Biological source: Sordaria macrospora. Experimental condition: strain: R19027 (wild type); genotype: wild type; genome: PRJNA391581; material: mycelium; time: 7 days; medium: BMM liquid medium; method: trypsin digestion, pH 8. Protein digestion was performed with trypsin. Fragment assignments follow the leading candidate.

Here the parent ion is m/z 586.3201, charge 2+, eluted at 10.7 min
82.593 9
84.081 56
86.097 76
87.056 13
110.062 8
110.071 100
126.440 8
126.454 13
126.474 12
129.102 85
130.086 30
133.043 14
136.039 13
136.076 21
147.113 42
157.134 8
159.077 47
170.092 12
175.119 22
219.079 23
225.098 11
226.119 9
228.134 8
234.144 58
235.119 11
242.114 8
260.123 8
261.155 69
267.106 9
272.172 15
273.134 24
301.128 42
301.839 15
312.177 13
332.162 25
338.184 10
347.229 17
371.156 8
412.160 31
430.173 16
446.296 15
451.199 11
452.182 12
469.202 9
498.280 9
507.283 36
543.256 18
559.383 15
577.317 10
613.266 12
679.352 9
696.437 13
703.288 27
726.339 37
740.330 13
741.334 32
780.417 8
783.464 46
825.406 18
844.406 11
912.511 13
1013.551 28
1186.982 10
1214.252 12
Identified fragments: {"147.113": "y1", "234.144": "y2", "347.229": "y3", "446.296": "y4", "559.383": "y5", "696.437": "y6", "783.464": "y7", "912.511": "y8", "1013.551": "y9", "507.283": "y9^2", "159.077": "b2", "260.123": "b3", "726.339": "b7", "825.406": "b8", "129.102": "y1-H2O", "130.086": "y1-NH3", "498.280": "y9-H2O^2", "242.114": "b3-H2O", "371.156": "b4-H2O", "577.317": "prec-H2O^2", "225.098": "internal SH", "84.081": "K-NH3 immonium", "86.097": "L/I immonium", "110.071": "H immonium"}
Suggested sequence: SATESHIVLSK (prob. 99%)
Modified residues: none | Chemical formula: C50H86N14O18 | Explained intensity: 54% | Bonds covered: 9 of 10 | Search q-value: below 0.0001 | Taxon: Sordaria macrospora | Neutral mass: 1170.626 Da | Residues whose order the peaks leave open: S1-A2